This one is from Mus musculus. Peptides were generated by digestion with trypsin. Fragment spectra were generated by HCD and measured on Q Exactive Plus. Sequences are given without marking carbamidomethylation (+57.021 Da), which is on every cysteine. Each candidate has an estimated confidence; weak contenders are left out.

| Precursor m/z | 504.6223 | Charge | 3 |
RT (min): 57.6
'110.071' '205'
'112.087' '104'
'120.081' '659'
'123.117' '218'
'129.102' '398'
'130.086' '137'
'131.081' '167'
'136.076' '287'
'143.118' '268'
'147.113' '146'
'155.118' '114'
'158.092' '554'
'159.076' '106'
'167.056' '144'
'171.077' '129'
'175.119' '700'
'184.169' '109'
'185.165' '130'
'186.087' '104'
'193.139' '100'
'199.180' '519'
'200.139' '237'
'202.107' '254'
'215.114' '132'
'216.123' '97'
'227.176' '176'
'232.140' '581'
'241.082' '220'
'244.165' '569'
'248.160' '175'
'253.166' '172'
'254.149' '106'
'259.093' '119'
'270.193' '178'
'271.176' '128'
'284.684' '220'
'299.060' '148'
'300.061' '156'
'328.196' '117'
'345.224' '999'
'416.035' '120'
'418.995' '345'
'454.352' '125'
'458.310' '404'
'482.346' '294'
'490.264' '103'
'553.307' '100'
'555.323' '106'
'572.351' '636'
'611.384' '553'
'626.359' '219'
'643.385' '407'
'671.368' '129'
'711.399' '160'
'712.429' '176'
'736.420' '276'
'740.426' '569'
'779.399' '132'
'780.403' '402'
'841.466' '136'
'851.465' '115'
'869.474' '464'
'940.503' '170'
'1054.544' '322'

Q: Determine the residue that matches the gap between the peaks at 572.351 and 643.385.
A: With a residue mass of 71.037, alanine (A) matches the gap of 71.034.

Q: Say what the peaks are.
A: 175.119 (y1 +R), 232.140 (y2 +G), 345.224 (y3 +L), 458.310 (y4 +I), 572.351 (y5 +N), 643.385 (y6 +A), 270.193 (b2 +LR), 482.346 (b4 +LV), 611.384 (b5 +E), 740.426 (b6 +E), 869.474 (b7 +E), 940.503 (b8 +A), 1054.544 (b9 +N), 158.092 (y1-NH3), 215.114 (y2-NH3), 328.196 (y3-NH3), 555.323 (y5-NH3), 626.359 (y6-NH3), 253.166 (b2-NH3), 851.465 (b7-H2O), 454.352 (a4), 712.429 (a6), 186.087 (internal AN), 199.180 (internal IL-CO), 227.176 (internal IL), 241.082 (internal EE-H2O), 259.093 (internal EE), 112.087 (immonium R-NH3)

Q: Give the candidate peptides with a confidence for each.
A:
1) LRLVEEEANILGR (prob. 99%)

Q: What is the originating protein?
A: Microtubule cross-linking factor 3 (Mtcl3, Q6NZL0), residues 589 to 601.

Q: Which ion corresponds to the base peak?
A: That peak, m/z 345.224, is y3: the last 3 residues (LGR), charge 1+.